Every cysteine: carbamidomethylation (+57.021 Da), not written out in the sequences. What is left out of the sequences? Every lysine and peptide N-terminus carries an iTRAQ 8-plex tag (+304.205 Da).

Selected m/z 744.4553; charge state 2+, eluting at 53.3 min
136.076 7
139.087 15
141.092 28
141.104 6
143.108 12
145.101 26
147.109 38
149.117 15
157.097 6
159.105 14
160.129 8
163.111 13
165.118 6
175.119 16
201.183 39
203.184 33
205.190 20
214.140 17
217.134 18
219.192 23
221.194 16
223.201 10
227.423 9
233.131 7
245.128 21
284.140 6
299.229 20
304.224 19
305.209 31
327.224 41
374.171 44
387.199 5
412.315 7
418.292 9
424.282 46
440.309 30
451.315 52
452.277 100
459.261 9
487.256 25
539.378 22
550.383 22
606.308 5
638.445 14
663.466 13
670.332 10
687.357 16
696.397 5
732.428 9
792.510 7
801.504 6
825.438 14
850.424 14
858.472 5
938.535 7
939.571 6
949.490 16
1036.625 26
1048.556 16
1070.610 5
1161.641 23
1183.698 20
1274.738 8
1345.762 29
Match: FPFEIVK
Est. probability: 50%
Other candidates: FPFELVK (50%)
Neutral mass: 1486.896 Da
Annotation (best match): 451.315 [y1+] | 550.383 [y2+] | 663.466 [y3+] | 792.510 [y4+] | 939.571 [y5+] | 1036.625 [y6+] | 452.277 [b1+] | 696.397 [b3+] | 825.438 [b4+] | 424.282 [a1+] | 374.171 [internal-PFE] | 305.209 [intact tag]

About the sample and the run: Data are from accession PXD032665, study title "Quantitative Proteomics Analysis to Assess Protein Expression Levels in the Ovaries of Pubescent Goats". The sample comes from Capra hircus. Recorded for this sample: strain: Anhui white goat; material: ovary; itraq mix: prepubertal and pubertal ovaries. Proteins were cut into peptides with trypsin. The spectra were recorded on Q Exactive HF.